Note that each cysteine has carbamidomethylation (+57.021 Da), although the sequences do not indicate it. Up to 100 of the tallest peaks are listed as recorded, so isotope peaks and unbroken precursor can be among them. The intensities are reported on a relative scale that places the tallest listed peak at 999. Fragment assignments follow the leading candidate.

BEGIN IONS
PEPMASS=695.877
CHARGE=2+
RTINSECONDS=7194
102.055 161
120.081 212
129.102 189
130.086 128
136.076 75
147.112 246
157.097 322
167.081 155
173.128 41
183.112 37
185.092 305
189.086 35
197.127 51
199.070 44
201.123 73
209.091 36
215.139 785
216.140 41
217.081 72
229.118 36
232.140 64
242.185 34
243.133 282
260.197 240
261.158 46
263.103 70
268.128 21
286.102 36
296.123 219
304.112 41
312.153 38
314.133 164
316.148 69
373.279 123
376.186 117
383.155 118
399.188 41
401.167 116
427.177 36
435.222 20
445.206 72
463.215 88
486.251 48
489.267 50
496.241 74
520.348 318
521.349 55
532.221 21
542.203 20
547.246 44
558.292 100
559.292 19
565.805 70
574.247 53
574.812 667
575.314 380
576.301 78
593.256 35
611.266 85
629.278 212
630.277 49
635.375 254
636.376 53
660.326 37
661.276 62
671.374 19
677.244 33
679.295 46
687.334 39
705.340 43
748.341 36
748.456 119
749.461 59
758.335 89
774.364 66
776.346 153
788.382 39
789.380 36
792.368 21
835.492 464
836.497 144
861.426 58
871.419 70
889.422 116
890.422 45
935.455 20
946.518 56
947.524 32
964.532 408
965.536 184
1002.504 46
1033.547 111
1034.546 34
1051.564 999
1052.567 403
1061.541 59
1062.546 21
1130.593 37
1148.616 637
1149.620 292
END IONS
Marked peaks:
147.112  y1
260.197  y2
373.279  y3
520.348  y4
635.375  y5
748.456  y6
835.492  y7
964.532  y8
1051.564  y9
1148.616  y10
574.812  y10²⁺
243.133  b2
129.102  y1-H2O
130.086  y1-NH3
242.185  y2-H2O
946.518  y8-H2O
1033.547  y9-H2O
565.805  y10-H2O²⁺
215.139  a2
157.097  int. PS-CO
167.081  int. PS-H2O
173.128  int. SI-CO
183.112  int. SI-H2O
185.092  int. PS
189.086  int. SE-CO
199.070  int. SE-H2O
201.123  int. SI
217.081  int. SE
229.118  int. ID
261.158  int. FL
263.103  int. DF
286.102  int. SES-H2O
296.123  int. EPS-H2O
304.112  int. SES
314.133  int. EPS
316.148  int. SID
376.186  int. IDF
401.167  int. PSES
463.215  int. SIDF
489.267  int. IDFL
629.278  int. PSESID
102.055  E immonium
120.081  F immonium
216.140  a2 iso1
521.349  y4 iso1
575.314  y10²⁺ iso1
630.277  int. PSESID iso1
636.376  y5 iso1
749.461  y6 iso1
836.497  y7 iso1
947.524  y8-H2O iso1
965.536  y8 iso1
1034.546  y9-H2O iso1
1052.567  y9 iso1
1149.620  y10 iso1
Putative peptide: LEPSESIDFLLK [very high]
Molecular formula: C64H103N13O21 | Calculated monoisotopic mass: 1389.7391 Da | Backbone bonds with an ion: 10 of 11 | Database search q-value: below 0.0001 | Precursor neutral mass: 1389.739 Da | Stretches of unproven order: L1-E2

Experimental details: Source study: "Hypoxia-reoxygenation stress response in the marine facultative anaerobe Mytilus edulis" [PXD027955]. Species of origin: Mytilus edulis. The sample: material: digestive gland mitochondria; extract: phosphoprotein enrichment; treatment: normoxic control. The enzyme used for digestion was trypsin. The instrument was Q Exactive.